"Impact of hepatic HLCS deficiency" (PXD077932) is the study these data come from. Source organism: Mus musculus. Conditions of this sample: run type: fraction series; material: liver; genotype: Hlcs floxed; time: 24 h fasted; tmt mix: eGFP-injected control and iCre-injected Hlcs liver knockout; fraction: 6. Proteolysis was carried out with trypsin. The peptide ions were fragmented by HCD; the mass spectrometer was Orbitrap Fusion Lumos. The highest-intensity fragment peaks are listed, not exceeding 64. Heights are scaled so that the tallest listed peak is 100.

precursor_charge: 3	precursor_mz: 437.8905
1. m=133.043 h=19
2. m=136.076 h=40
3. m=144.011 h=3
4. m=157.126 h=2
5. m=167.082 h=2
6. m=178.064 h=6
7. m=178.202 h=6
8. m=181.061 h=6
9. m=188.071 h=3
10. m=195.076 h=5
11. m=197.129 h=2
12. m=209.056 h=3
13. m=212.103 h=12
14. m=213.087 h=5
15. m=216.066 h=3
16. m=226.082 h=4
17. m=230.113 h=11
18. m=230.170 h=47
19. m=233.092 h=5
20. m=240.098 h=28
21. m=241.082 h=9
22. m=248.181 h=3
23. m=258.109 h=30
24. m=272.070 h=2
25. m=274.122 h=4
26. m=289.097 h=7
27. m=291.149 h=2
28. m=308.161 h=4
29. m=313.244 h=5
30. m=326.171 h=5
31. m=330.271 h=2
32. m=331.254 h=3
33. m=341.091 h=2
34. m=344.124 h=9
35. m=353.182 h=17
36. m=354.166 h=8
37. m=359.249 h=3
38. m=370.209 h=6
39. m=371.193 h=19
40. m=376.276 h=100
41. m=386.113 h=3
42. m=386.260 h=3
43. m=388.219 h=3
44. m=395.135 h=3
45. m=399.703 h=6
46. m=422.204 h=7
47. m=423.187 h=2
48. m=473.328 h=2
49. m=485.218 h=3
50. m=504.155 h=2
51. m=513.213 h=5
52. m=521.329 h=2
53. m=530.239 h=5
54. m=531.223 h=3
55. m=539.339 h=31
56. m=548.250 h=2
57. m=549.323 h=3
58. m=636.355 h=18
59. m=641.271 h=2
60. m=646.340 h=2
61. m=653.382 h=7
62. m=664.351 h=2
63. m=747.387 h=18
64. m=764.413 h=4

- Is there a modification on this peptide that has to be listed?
  Yes. What should be reported: carbamidomethylation on C4 and a TMT 6/10/11-plex tag on K8.

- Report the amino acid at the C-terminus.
  K (lysine).

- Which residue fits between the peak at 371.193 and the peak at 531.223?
  Observed 160.030, residue mass 160.031, matched to cysteine (C) with carbamidomethylation.

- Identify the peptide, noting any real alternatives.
  QEIC[Carbamidomethyl]QNYK[TMT6plex] (confident, 99%)

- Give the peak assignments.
  y1 376.276, y2 539.339, y3 653.382, b2 258.109, b3 371.193, b4 531.223, y1-NH3 359.249, y2-H2O 521.329, y3-NH3 636.355, y4-NH3 764.413, b2-H2O 240.098, b2-NH3 241.082, b3-H2O 353.182, b3-NH3 354.166, b4-H2O 513.213, b5-H2O 641.271, a2 230.113, internal IC[Carbamidomethyl] 274.122, internal C[Carbamidomethyl]Q 289.097, imm(C(cam)) 133.043, imm(Y) 136.076, tag ion 230.170

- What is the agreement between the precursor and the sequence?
  Theory gives m/z 437.8903; the error is then +0.4 ppm.

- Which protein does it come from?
  Annexin A6 (Anxa6, P14824), residues 56 to 63; it is shared, with other genes numbering 1.

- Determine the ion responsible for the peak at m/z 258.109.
  At m/z 258.109: b2, corresponding to the first 2 residues (QE), charge 1+.

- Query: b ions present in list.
  b2, b3 and b4.